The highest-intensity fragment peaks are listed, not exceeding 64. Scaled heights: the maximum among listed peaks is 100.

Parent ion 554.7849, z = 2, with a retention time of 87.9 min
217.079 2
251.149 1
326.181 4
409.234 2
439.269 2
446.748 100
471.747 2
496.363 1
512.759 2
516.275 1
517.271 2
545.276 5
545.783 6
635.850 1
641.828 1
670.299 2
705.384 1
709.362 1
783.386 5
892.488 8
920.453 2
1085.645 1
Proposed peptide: SEPQEVLHIG, very high
Calculated monoisotopic mass: 1107.5560 Da
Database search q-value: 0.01
Source protein: PDZ and LIM domain protein 1 (PDLIM1, O00151)
Protein positions: 108-117
Species: Homo sapiens
Order taken from the database: S1-E2, P3-V6
Fragment matches:
  446.748 y8++
  892.488 y8
  545.783 parent-H2O++
  783.386 b7
  326.181 y3
  517.271 b9++
  217.079 b2
  670.299 b6
  920.453 b8
  439.269 y4
  251.149 internal LH

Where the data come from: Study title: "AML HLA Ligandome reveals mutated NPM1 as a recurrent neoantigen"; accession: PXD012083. Source species: Homo sapiens. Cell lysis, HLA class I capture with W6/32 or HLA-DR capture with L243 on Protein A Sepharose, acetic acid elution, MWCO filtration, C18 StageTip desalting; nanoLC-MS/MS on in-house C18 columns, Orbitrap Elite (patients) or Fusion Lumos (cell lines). Sample conditions: material: peripheral blood mononuclear cells; clinical group: acute myeloid leukemia; extract: HLA-bound peptides (immunoprecipitation). Keep in mind that nobody digested this sample with a protease before measuring it. Fragmentation was done with CID.